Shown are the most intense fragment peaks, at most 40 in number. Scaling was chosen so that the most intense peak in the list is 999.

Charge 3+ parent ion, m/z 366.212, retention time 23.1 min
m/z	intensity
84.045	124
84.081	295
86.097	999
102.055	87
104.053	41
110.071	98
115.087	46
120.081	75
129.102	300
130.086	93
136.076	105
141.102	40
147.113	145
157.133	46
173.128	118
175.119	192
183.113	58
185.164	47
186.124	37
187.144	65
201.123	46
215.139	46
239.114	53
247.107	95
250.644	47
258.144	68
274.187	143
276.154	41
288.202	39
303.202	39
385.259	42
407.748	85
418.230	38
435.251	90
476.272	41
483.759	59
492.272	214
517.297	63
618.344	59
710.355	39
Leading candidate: LNVRNPEVR, 0.99
Matched intensity: 45% | Bond coverage: 5 of 8 | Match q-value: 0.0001 | Neutral mass: 1095.614 Da | Order taken from the database: V3-N5, P6-E7
Fragment assignments: 84.045 -> immonium E-H2O | 86.097 -> immonium L/I | 102.055 -> immonium E | 175.119 -> y1 | 250.644 -> y4^2+ | 274.187 -> y2 | 435.251 -> y7^2+ | 483.759 -> y8-NH3^2+ | 492.272 -> y8^2+

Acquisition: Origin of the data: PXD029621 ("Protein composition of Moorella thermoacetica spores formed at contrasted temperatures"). Origin (species): Moorella thermoacetica ATCC 39073. Sample conditions: strain: ATCC 39073; material: spores; treatment: sporulation at 55 °C; medium: meat liver agar; extract: total spore protein extract. The protease used was trypsin. Mass spectrometer: Exactive Plus. Fragmentation method: HCD.